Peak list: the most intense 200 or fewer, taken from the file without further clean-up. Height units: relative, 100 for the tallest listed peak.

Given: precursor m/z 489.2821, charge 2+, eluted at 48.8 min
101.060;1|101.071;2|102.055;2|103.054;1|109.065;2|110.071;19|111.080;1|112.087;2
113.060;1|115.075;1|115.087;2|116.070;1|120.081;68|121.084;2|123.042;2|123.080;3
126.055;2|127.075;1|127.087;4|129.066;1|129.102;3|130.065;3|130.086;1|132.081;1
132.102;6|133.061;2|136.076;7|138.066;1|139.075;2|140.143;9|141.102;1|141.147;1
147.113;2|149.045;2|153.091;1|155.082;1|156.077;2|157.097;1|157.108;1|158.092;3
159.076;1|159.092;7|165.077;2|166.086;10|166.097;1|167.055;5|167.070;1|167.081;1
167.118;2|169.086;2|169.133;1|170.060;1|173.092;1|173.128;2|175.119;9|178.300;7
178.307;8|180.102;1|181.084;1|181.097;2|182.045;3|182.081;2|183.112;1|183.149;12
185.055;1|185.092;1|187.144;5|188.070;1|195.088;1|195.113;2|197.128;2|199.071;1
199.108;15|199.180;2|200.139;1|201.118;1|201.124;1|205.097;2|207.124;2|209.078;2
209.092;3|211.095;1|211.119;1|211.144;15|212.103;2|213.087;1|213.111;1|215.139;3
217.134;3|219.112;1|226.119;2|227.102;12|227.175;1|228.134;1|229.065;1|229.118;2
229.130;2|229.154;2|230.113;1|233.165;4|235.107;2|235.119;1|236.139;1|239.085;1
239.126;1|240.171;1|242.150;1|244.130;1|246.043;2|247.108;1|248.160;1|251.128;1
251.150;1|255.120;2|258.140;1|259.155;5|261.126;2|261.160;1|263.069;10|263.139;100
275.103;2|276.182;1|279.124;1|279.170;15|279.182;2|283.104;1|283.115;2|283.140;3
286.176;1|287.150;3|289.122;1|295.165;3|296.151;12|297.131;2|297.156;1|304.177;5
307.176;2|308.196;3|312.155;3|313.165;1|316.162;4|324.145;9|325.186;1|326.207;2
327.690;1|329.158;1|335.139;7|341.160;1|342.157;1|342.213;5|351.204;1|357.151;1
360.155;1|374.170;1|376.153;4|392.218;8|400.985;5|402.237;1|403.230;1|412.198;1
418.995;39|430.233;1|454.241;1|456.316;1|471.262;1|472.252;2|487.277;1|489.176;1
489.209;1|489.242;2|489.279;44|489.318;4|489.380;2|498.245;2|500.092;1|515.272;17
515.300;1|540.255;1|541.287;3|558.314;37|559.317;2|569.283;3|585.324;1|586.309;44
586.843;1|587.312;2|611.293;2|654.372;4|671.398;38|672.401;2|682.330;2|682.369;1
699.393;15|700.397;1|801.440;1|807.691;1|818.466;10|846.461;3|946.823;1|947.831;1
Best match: RFPNAIFL
Reliability: 0.95
PTMs: none
Calculated monoisotopic mass: 976.5494 Da
Precursor mass error: +0.2 ppm
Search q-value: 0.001
Observed mass: 976.550 Da
Termini: one end was not made by the enzyme
Stretches of unproven order: R1-F2, P3-N4
Fragment ions: 112.087 [imm. R-NH3], 120.081 [imm. F], 121.084 [imm. F isotope], 132.102 [y1], 258.140 [b4²⁺], 261.160 [y2-H2O], 276.182 [a2], 279.170 [y2], 283.140 [internal PNA], 287.150 [b2-NH3], 304.177 [b2], 487.277 [a4], 489.279 [precursor²⁺], 498.245 [b4-NH3], 515.272 [b4], 558.314 [a5], 559.317 [a5 isotope], 569.283 [b5-NH3], 586.309 [b5], 587.312 [b5 isotope], 671.398 [a6], 672.401 [a6 isotope], 682.369 [b6-NH3], 699.393 [b6], 700.397 [b6 isotope], 818.466 [a7], 846.461 [b7]

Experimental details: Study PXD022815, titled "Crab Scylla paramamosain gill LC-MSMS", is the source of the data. Sample from Scylla paramamosain. Proteolysis was carried out with trypsin. Fragmentation was carried out by HCD, with Orbitrap Fusion Lumos as the instrument.